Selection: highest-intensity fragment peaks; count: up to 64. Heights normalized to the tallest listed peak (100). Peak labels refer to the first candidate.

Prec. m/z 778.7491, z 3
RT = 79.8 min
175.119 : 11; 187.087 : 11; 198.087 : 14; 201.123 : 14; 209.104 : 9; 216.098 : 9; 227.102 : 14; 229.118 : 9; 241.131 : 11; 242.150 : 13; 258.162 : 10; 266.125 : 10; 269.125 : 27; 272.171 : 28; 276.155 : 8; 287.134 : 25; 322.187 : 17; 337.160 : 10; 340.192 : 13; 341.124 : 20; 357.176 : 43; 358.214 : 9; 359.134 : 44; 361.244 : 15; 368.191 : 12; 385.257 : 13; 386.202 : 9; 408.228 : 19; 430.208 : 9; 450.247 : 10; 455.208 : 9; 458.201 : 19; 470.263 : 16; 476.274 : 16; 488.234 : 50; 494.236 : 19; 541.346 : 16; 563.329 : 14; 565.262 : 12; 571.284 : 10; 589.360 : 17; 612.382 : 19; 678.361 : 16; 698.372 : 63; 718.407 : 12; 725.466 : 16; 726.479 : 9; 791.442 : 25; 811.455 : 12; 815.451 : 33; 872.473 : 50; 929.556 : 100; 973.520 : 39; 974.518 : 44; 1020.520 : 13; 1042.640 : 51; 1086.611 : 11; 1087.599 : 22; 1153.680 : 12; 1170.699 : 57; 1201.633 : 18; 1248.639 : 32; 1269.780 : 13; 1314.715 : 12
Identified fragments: 872.473 is y8 | 974.518 is y9 isotope | 359.134 is b3 | 357.176 is int QLD | 973.520 is y9 | 815.451 is y7 | 1248.639 is b11 | 341.124 is b3-H2O | 408.228 is y7^2 | 458.201 is b4 | 494.236 is int HQLD | 1201.633 is y11 | 589.360 is y5 | 322.187 is int LAH | 470.263 is int QLDI | 476.274 is y4 | 361.244 is y3 | 1020.520 is b9 | 1314.715 is y12 | 718.407 is y6 | 1086.611 is y10 | 571.284 is b5 | 337.160 is int AHQ | 450.247 is int LAHQ | 430.208 is a4
Top hit: GDWVILAHQLDITGPEIDTIK (confidence 99%)
Calculated mass: 2333.2267 Da
Backbone bonds with an ion: 13 of 20
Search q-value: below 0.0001
Observed mass: 2333.225 Da
Stretches of unproven order: G1-W3, L6-Q9, T19-K21

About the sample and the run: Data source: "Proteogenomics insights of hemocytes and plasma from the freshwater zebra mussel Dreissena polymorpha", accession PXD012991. Species sampled: Dreissena polymorpha. Protein cleavage by trypsin. The mass spectrometer used for acquisition was Q Exactive.